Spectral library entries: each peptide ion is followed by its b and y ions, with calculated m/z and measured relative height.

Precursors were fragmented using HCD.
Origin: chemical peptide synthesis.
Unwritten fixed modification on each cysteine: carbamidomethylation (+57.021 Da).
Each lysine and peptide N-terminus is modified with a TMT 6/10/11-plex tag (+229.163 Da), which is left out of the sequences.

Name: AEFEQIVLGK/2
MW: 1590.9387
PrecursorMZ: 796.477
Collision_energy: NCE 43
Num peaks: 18
301.207 46 b1
376.276 26 y1
430.250 78 b2
433.297 61 y2
546.381 49 y3
577.318 31 b3
645.450 35 y4
706.361 60 b4
758.534 13 y5
834.419 100 b5
886.592 7 y6
947.504 46 b6
1015.635 5 y7
1046.572 25 b7
1159.656 7 b8
1162.703 3 y8
1216.677 2 b9
1291.746 2 y9

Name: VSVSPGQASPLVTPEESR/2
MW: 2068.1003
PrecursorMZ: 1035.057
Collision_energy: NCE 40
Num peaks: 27
175.119 24 y1
262.151 44 y2
329.239 62 b1
391.194 18 y3
416.271 100 b2
515.339 43 b3
602.371 55 b4
617.289 31 y5
718.337 13 y6
756.445 8 b6
817.405 6 y7
884.504 15 b7
930.489 2 y8
955.541 8 b8
1027.542 19 y9
1042.573 11 b9
1114.574 9 y10
1139.626 1 b10
1185.611 7 y11
1252.710 3 b11
1313.670 1 y12
1370.691 5 y13
1467.744 19 y14
1554.776 8 y15
1653.844 3 y16
1740.876 6 y17
1894.996 2 b17

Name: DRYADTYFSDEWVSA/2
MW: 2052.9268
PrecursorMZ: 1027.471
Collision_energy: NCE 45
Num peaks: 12
177.087 22 y2
345.197 45 b1
501.298 22 b2
557.772 33 b7++
631.306 16 b8++
674.822 5 b9++
732.336 39 b10++
735.399 12 b4
850.426 100 b5
951.473 17 b6
1114.537 17 b7
1463.664 31 b10

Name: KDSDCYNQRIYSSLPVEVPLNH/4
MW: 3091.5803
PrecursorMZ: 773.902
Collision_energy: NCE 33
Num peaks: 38
156.077 100 y1
270.120 67 y2
294.218 2 b1++
351.731 26 b2++
383.204 8 y3
395.247 2 b3++
452.761 33 b4++
480.257 100 y4
532.776 3 b5++
542.608 6 b9+++
579.325 11 y5
587.428 3 b1
614.308 5 b6++
634.658 2 b11+++
663.668 6 b12+++
671.329 6 b7++
692.679 41 b13+++
702.455 7 b2
708.367 6 y6
730.365 94 y18+++
735.358 2 b8++
762.724 20 b15+++
795.747 34 b16+++
807.436 3 y7
813.409 5 b9++
838.761 61 b17+++
869.951 2 b10++
871.784 9 b18+++
904.514 17 b4
951.483 3 b11++
979.844 3 b21+++
994.999 5 b12++
1038.515 27 b13++
1095.057 62 b14++
1143.583 2 b15++
1193.117 9 b16++
1257.639 24 b17++
1307.173 6 b18++

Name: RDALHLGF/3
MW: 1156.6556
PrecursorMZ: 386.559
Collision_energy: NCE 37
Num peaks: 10
166.086 63 y1
223.108 28 y2
251.153 60 b2++
286.671 59 b3++
343.213 52 b4++
411.743 100 b5++
501.298 19 b2
572.335 33 b3
685.419 88 b4
822.478 9 b5

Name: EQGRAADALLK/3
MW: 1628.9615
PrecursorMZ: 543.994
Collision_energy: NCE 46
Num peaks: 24
350.701 24 b4++
359.213 30 b1
376.276 71 y1
386.219 3 b5++
421.738 7 b6++
479.251 100 b7++
487.271 25 b2
489.360 58 y2
514.770 18 b8++
544.293 18 b3
571.312 11 b9++
602.444 19 y3
627.854 4 b10++
636.385 5 y10++
673.481 29 y4
700.394 2 b4
788.508 9 y5
842.468 4 b6
859.545 7 y6
930.582 6 y7
957.495 29 b7
1028.532 8 b8
1141.616 5 b9
1254.700 2 b10

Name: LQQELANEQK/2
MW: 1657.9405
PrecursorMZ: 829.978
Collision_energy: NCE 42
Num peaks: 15
343.254 100 b1
376.276 68 y1
471.313 78 b2
504.334 35 y2
599.371 52 b3
633.377 13 y3
728.414 87 b4
747.420 20 y4
818.457 17 y5
841.498 30 b5
912.535 20 b6
931.541 11 y6
1026.578 10 b7
1060.584 6 y7
1155.621 4 b8

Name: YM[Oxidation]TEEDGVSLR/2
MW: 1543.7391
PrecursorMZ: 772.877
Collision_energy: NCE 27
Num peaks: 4
175.119 25 y1
393.234 12 b1
531.325 100 y5
1014.429 38 b6

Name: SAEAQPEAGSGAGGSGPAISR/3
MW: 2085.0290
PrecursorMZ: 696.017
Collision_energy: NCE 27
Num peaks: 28
175.119 2 y1
262.151 12 y2
272.166 1 y5++
375.235 2 y3
436.733 1 y10++
465.244 2 y11++
508.760 3 y12++
517.282 5 b3
537.270 3 y13++
543.325 7 y5
572.789 3 y14++
588.319 9 b4
600.346 18 y6
685.837 29 y16++
687.378 10 y7
716.378 100 b5
744.400 16 y8
801.421 43 y9
872.458 10 y10
929.480 16 y11
942.473 11 b7
1013.510 9 b8
1016.512 7 y12
1070.532 3 b9
1073.533 10 y13
1144.571 4 y14
1157.564 3 b10
1370.666 2 y16

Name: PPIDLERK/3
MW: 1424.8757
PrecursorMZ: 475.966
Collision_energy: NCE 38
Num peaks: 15
266.692 14 y2++
327.223 8 b1
331.213 2 y3++
376.276 28 y1
387.755 100 y4++
445.269 3 y5++
525.811 3 b7++
537.360 8 b3
550.337 18 y7++
652.387 61 b4
765.471 6 b5
774.503 2 y4
889.530 2 y5
894.513 4 b6
1099.667 9 y7

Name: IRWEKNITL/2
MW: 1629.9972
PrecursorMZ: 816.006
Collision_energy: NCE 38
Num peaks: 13
233.150 6 y2
343.254 32 b1
499.355 21 b2
586.371 16 b5++
643.393 100 b6++
644.882 5 y8++
699.935 52 b7++
750.459 42 b8++
814.477 22 b4
817.534 17 y5
946.577 4 y6
1132.656 12 y7
1288.757 3 y8

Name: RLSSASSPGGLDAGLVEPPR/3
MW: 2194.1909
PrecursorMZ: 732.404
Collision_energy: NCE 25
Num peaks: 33
175.119 4 y1
272.172 2 y2
369.224 65 y3
372.732 1 b5++
416.248 5 b6++
459.764 22 b7++
498.267 20 y4
508.290 2 b8++
536.801 7 b9++
565.312 17 b10++
597.336 25 y5
621.854 37 b11++
639.346 50 y13++
679.367 100 b12++
682.862 6 y14++
710.420 14 y6
714.886 50 b13++
743.397 27 b14++
767.441 37 y7
799.939 39 b15++
831.489 4 b6
838.478 43 y8
849.473 25 b16++
913.994 97 b17++
918.521 30 b7
953.505 31 y9
962.521 3 b18++
1066.589 4 y10
1072.595 3 b9
1123.611 6 y11
1129.616 5 b10
1180.632 9 y12
1277.685 12 y13